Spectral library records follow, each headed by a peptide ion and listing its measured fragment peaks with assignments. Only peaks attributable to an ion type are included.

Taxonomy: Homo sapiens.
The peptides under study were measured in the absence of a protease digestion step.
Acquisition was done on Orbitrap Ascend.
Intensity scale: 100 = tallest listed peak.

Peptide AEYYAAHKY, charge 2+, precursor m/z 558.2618
110.0713 [25] (Imm-H); 136.0758 [100] (Imm-Y); 173.0921 [77] (a2); 182.0816 [9] (y1); 201.0871 [33] (b2);
280.1403 [9] (int. AAH); 310.1760 [22] (y2); 364.1506 [17] (b3); 408.2361 [10] (int. AAHK); 443.2034 [8] (int. YAAH);
447.2348 [26] (y3); 458.7226 [8] (b8-H2O 2+); 518.2720 [22] (y4); 589.3101 [50] (y5); 752.3741 [55] (y6);
915.4401 [99] (y7)
ID confidence: 99%

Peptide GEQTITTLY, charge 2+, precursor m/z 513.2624
136.0758 [78] (Imm-Y); 159.0763 [19] (a2); 182.0814 [100] (y1); 187.0716 [8] (b2); 295.1654 [34] (y2);
315.1308 [5] (b3); 398.1671 [23] (b4-H2O); 416.1777 [14] (b4); 501.2675 [5] (a5); 511.2524 [18] (b5-H2O);
529.2618 [8] (b5); 713.3455 [19] (b7-H2O); 826.4343 [6] (b8-H2O)
ID confidence: 99%

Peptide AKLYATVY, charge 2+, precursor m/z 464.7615
136.0758 [100] (Imm-Y); 182.0815 [39] (y1); 200.1395 [8] (b2); 281.1499 [5] (y2); 295.2127 [4] (b3-H2O);
313.2233 [5] (b3); 476.2865 [3] (b4); 547.3227 [3] (b5); 630.3619 [17] (b6-H2O); 648.3683 [9] (b6);
729.4293 [12] (b7-H2O); 747.4395 [15] (b7)
ID confidence: 98%

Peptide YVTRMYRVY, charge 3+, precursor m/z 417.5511
136.0758 [46] (Imm-Y); 182.0813 [4] (y1); 235.1443 [11] (a2); 346.1735 [1] (b3-H2O); 437.2510 [1] (y3);
444.2335 [1] (y6 2+); 600.3195 [4] (y4); 731.3552 [7] (y5); 870.4345 [1] (y6-NH3); 971.4772 [4] (y7-NH3);
988.5038 [85] (y7); 1069.5646 [5] (b8); 1087.5723 [100] (y8)
ID confidence: 99%

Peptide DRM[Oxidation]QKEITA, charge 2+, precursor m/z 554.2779
191.1029 [4] (y2); 547.2294 [2] (b4); 611.3256 [1] (b5-CH4SO); 675.3252 [2] (b5); 740.3695 [2] (b6-CH4SO);
786.3558 [4] (b6-H2O); 804.3674 [11] (b6); 853.4528 [4] (b7-CH4SO); 889.4572 [7] (a7); 917.4534 [15] (b7);
990.5074 [7] (a8); 992.5198 [6] (y8); 1000.4875 [6] (b8-H2O); 1018.4984 [6] (b8); 1107.5454 [100] (parent)
ID confidence: 99%

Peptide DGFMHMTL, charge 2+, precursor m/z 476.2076
110.0714 [13] (Imm-H); 120.0809 [100] (Imm-F); 132.1021 [15] (y1); 145.0610 [9] (a2); 173.0561 [6] (b2);
205.0997 [2] (int. MT-CO); 215.1393 [4] (y2-H2O); 233.0959 [4] (int. MT); 233.1501 [13] (y2); 241.1114 [4] (int. MH-CO);
269.1071 [44] (int. MH); 292.1296 [2] (a3); 320.1244 [7] (b3); 346.1800 [2] (y3-H2O); 352.1449 [3] (int. HMT-H2O);
364.1900 [2] (y3); 370.1561 [6] (int. HMT); 400.1479 [22] (int. MHM); 416.1759 [20] (int. FMH); 473.1998 [5] (int. GFMH);
483.2390 [7] (y4-H2O); 501.1953 [11] (int. MHMT); 501.2496 [14] (y4); 547.2173 [7] (int. FMHM); 560.2283 [8] (a5);
570.2143 [7] (b5-H2O); 588.2244 [19] (b5); 614.2805 [10] (y5-H2O); 632.2905 [23] (y5); 691.2722 [6] (a6);
701.2547 [7] (b6-H2O); 719.2657 [23] (b6); 761.3484 [2] (y6-H2O); 779.3600 [16] (y6); 792.3200 [5] (a7);
802.3016 [20] (b7-H2O); 820.3130 [22] (b7); 836.3773 [5] (y7)
ID confidence: 99%